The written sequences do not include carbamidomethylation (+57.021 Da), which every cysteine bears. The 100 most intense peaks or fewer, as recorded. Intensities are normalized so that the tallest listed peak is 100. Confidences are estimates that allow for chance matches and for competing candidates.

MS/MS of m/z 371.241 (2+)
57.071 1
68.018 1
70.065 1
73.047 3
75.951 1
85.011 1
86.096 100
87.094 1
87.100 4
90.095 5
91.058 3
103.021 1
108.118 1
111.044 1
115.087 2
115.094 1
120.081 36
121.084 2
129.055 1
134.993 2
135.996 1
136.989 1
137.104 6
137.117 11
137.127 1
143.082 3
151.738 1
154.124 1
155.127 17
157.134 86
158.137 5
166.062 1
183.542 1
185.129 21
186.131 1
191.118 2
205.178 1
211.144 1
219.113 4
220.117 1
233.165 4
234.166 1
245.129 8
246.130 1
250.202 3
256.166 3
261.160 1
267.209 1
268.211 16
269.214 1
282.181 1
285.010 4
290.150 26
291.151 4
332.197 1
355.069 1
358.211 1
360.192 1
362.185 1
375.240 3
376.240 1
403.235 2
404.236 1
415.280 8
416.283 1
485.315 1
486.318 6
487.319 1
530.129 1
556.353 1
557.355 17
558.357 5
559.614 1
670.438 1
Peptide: ALAAFLK(+8)
P(correct): 0.99
Modifications: a heavy SILAC label on K7
Molecular formula: C30[13C]6H60N6[15N]2O8
Calculated monoisotopic mass: 740.4676 Da
Bond coverage: 6 of 6
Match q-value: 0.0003
Protein's organism: Homo sapiens
Peak labels:
immonium L/I	86.096
a2	157.134
immonium F	120.081
int. AAF	290.150
b2	185.129
y1	155.127
y5	557.355
y2	268.211
y1-H2O	137.117
y3	415.280
y4	486.318
a2 iso1	158.137
y5 iso1	558.357
immonium L/I iso1	87.100
int. FL-CO	233.165
int. AF	219.113
int. AAF iso1	291.151
b3	256.166
int. AA	143.082
y2-H2O	250.202
int. LAAF	403.235
int. AA-CO	115.087
immonium F iso1	121.084
int. AF-CO	191.118
int. FL	261.160
int. AFL	332.197
b2 iso1	186.131
y4 iso1	487.319
y6	670.438
y2 iso1	269.214
y3 iso1	416.283
int. AF iso1	220.117
int. FL-CO iso1	234.166
int. LAAF iso1	404.236

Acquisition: The sample was taken from Homo sapiens. Digestion: trypsin. Instrument for these spectra: Q Exactive.